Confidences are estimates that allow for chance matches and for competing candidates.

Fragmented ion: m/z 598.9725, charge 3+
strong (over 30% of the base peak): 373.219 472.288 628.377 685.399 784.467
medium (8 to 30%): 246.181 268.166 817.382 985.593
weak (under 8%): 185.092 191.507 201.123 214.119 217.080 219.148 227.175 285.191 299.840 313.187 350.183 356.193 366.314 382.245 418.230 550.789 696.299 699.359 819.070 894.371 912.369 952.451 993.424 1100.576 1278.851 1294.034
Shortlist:
1) GSGFEFASEVVGGVVPTR (probable, 90%)
Monoisotopic mass: 1793.8948 Da | Error: +0.5 ppm | Bonds covered: 7 of 17 | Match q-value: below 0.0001 | Protein: Elongation factor G (fusA-2, Q8KG26) | Protein's organism: Chlorobaculum tepidum | Neutral mass: 1793.896 Da | Stretches of unproven order: G1-A7, S8-E9, G13-V14, P16-R18
Annotation: 214.119: int(VGG), 217.080: int(SE), 313.187: int(VVGG), 356.193: y3-NH3+, 373.219: y3+, 472.288: y4+, 628.377: y6+, 685.399: y7+, 696.299: b7+, 784.467: y8+, 894.371: b9-H2O+, 912.369: b9+, 993.424: b10-H2O+

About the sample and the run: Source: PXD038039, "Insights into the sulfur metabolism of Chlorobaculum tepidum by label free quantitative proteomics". Biological source: Chlorobaculum tepidum TLS. The sample: material: whole cell lysate; time: 40 hours post incubation. Cleaved with trypsin. Fragmentation was done with HCD.